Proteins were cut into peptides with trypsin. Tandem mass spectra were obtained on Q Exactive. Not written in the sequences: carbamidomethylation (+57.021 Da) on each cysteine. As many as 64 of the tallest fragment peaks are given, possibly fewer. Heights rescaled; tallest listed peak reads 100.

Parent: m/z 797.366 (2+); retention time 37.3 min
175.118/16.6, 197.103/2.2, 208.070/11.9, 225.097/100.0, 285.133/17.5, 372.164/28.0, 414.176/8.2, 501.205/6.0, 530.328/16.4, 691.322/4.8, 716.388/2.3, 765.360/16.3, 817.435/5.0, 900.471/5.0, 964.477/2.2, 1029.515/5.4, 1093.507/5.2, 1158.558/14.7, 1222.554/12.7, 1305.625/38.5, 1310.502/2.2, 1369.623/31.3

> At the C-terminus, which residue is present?
Arginine [R].

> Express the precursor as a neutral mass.
1592.717 Da, obtained as 2 × (m/z − 1.00728).

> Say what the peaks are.
175.118,y1
530.328,y4
716.388,y6
817.435,y7
964.477,y8
1093.507,y9
1222.554,y10
1369.623,y11
225.097,b2
372.164,b3
501.205,b4
900.471,y8-CH4SO
1029.515,y9-CH4SO
1158.558,y10-CH4SO
1305.625,y11-CH4SO
197.103,a2
765.360,p-CH4SO++
285.133,internal-HF
414.176,internal-HFE

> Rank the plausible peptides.
- SHFEEM[Oxidation]TADLLER (prob. 99%)

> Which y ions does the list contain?
y1, y4, y6, y7, y8, y9, y10 and y11.